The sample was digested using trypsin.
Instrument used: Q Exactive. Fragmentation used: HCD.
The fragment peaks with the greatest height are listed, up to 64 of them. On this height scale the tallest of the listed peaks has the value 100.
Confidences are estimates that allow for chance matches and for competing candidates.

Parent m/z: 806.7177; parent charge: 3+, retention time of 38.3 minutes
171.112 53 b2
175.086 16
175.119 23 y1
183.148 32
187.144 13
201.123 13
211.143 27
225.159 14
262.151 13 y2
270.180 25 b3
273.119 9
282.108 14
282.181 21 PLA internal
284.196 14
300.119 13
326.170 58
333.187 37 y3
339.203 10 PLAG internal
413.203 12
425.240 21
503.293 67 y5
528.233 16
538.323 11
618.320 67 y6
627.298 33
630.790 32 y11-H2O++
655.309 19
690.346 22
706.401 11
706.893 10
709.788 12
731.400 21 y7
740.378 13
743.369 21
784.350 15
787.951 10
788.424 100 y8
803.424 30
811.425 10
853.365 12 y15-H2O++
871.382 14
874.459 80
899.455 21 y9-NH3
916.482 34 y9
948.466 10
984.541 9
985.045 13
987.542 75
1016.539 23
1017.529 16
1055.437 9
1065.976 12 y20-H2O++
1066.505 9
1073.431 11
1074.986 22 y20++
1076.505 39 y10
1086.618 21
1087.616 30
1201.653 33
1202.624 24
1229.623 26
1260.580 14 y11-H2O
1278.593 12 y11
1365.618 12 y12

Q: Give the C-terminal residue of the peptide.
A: Residue: arginine (R).

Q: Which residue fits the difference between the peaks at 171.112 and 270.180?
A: With a residue mass of 99.068, valine (V) matches the gap of 99.068.

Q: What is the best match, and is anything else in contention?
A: GLVPLAGSNDESW[+15.9949]C[+57.0215]QGLDGLASR
Probability correct: 90%

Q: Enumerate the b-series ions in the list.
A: b2 and b3.

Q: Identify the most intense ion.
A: For m/z 788.424, the assignment is y8: the last 8 residues (GLDGLASR), charge 1+.